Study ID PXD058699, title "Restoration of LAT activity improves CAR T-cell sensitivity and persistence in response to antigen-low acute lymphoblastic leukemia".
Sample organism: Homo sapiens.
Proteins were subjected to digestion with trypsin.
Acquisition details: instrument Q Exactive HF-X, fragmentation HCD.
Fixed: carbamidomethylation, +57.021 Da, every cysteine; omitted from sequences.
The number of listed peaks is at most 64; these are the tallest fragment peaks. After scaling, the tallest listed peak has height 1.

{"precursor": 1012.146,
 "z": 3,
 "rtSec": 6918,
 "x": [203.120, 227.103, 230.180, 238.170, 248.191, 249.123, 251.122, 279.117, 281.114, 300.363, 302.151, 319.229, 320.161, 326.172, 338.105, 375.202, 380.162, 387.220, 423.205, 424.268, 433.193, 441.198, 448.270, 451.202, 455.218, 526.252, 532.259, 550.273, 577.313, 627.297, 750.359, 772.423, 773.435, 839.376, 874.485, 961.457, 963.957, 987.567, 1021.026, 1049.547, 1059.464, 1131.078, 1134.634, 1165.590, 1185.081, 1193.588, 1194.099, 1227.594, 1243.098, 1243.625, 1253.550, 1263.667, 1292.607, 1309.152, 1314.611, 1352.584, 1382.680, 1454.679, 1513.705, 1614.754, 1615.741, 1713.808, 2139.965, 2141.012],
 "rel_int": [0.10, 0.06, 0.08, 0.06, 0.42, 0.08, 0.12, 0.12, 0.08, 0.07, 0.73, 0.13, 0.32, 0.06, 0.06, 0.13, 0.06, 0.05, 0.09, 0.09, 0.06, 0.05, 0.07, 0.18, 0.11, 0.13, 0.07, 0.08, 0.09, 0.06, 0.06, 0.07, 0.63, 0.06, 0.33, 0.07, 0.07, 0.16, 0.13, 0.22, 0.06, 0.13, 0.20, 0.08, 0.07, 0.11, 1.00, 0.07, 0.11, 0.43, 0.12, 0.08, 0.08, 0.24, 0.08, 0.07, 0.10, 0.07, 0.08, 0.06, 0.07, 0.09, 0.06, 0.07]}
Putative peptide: ATFMVGS(ph)YGPR(+6)PEEYEFLTPVEEAPK(+4)
P(correct): 0.99
Alternatives: nothing close
Mods: phosphorylation on S7, a heavy SILAC label on R11 and a SILAC label on K26
Chemical formula: C129[13C]6H195[2H]4N30O45PS
Bond coverage: 16 of 25
Protein match: Rho GDP-dissociation inhibitor 2 (ARHGDIB, P52566)
Location: 139-164
Taxon: Homo sapiens
Measured neutral mass: 3033.416 Da
Peak assignments:
- 1194.099: y21-H3PO4 2+
- 302.151: b3-H2O
- 773.435: y7
- 1243.625: y22-H3PO4 2+
- 248.191: y2
- 874.485: y8
- 320.161: b3
- 1309.152: y23-H3PO4 2+
- 1049.547: y18 2+
- 1134.634: y10
- 451.202: b4
- 987.567: y9
- 526.252: internal PVEEA
- 1021.026: y17 2+
- 319.229: y3
- 1131.078: y19 2+
- 1253.550: b11
- 279.117: internal FM
- 251.122: internal FM-CO
- 1243.098: y21 2+
- 1382.680: y24-H3PO4 2+
- 577.313: y5
- 423.205: a4
- 230.180: y2-H2O
- 1165.590: y20-H3PO4 2+
- 1292.607: y22 2+
- 249.123: internal TF
- 1263.667: y11
- 550.273: b5
- 448.270: y4
- 532.259: b5-H2O
- 433.193: b4-H2O
- 227.103: internal PE
- 380.162: internal TFM
- 326.172: internal PVE
- 839.376: b8-H3PO4
- 387.220: y7 2+